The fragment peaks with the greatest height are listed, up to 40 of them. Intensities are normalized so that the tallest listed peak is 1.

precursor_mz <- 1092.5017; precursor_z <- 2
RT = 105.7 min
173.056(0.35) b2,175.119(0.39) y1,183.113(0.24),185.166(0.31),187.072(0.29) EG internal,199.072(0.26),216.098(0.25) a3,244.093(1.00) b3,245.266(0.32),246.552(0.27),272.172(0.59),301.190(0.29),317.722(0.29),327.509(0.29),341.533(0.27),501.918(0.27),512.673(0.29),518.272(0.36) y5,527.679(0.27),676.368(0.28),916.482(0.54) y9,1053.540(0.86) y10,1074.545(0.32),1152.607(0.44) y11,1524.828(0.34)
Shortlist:
#1 DGAYYEGEFVHGEIVGQGTR 0.90
Modifications: none
Precursor mass error: -1.4 ppm
Share of listed intensity explained: 48%
Bonds covered: 7 of 19
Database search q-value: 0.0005
Protein match: Uncharacterized protein (CHLRE_16g688650v5, A0A2K3CU52)
Residues: 71-90
Precursor neutral mass: 2182.989 Da
Order taken from the database: D1-G2, Y4-F9, G12-V15, G16-T19

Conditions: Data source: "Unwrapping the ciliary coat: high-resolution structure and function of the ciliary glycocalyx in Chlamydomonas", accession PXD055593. Taxon: Chlamydomonas reinhardtii. Proteins were cut into peptides with trypsin. Instrument: Q Exactive HF, HCD.